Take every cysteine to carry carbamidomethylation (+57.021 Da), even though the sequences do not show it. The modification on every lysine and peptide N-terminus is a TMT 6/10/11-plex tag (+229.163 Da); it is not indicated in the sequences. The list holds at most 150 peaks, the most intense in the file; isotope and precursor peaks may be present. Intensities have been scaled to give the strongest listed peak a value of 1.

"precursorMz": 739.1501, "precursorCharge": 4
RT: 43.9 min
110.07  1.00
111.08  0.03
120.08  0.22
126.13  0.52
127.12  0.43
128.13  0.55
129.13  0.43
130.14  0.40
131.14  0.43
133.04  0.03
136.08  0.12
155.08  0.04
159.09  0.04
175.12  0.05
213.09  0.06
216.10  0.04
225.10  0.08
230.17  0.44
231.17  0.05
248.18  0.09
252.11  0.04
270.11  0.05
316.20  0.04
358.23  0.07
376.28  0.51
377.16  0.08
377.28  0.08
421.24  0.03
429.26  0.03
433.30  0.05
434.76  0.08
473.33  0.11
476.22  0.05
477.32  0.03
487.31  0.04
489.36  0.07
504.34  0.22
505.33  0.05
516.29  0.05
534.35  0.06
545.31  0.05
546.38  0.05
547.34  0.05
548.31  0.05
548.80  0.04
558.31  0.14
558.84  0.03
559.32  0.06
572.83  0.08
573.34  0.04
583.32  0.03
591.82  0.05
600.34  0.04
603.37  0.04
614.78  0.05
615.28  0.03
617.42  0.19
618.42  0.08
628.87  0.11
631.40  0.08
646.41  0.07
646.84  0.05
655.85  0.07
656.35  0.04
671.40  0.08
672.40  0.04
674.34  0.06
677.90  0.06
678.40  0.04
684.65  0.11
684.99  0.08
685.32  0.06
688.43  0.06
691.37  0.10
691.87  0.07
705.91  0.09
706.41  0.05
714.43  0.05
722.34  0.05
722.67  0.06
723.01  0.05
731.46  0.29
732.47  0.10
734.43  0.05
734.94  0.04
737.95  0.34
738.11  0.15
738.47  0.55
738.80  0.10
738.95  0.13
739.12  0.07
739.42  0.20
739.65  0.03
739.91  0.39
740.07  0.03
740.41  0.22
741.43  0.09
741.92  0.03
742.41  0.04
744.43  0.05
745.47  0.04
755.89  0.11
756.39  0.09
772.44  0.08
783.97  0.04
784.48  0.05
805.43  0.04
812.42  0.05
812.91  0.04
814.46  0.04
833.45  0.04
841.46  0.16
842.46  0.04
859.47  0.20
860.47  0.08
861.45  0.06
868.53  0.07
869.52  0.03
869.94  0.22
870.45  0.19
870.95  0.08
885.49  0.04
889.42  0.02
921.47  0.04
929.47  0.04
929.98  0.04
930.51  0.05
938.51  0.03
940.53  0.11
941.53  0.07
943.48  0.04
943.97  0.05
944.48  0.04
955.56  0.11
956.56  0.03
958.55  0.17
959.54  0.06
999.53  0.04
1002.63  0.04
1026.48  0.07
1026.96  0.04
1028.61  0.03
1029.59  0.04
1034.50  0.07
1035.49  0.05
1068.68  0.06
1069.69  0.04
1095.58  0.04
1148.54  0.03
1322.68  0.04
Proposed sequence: QAELTSVHSQAELDFLSHNLQK
Conf.: 0.99
Explained intensity: 59% | Bonds covered: 21 of 21 | Protein match: C-type mannose receptor 2 (MRC2, Q9UBG0) | Location: 857-878 | Specificity: one end was not made by the enzyme
Peak identities:
110.07	immonium H
111.08	immonium H M+1
120.08	immonium F
126.13	reporter ion
127.12	reporter ion
128.13	reporter ion
129.13	reporter ion
130.14	reporter ion
131.14	reporter ion
216.10	int. SQ
225.10	int. HS
230.17	tag ion
231.17	tag ion M+1
252.11	int. HN
358.23	b1
376.28	y1
377.28	y1 M+1
429.26	b2
434.76	y5^2+
487.31	y2-NH3
504.34	y2
548.31	b8^2+
548.80	b8^2+ M+1
558.31	b3
583.32	b9-NH3^2+
591.82	b9^2+
617.42	y3
618.42	y3 M+1
646.84	b10-H2O^2+
655.85	b10^2+
656.35	b10^2+ M+1
671.40	b4
672.40	b4 M+1
691.37	b11^2+
691.87	b11^2+ M+1
714.43	y4-NH3
731.46	y4
732.47	y4 M+1
755.89	b12^2+
756.39	b12^2+ M+1
772.44	b5
812.42	b13^2+
841.46	b6-H2O
859.47	b6
860.47	b6 M+1
861.45	b14-NH3^2+
868.53	y5
869.94	b14^2+
870.45	b14^2+ M+1
870.95	b14^2+ M+2
921.47	y14-NH3^2+
940.53	b7-H2O
941.53	b7-H2O M+1
943.48	b15^2+
943.97	b15^2+ M+1
944.48	b15^2+ M+2
955.56	y6
956.56	y6 M+1
958.55	b7
959.54	b7 M+1

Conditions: Sample: Homo sapiens. Conditions of this sample: run type: fraction series; material: synovial tissue; mixed groups: rheumatoid arthritis pools and osteoarthritis pools; extract: high pH reversed-phase peptide fraction. The protease here was trypsin. Instrument = Q Exactive; fragmentation = HCD.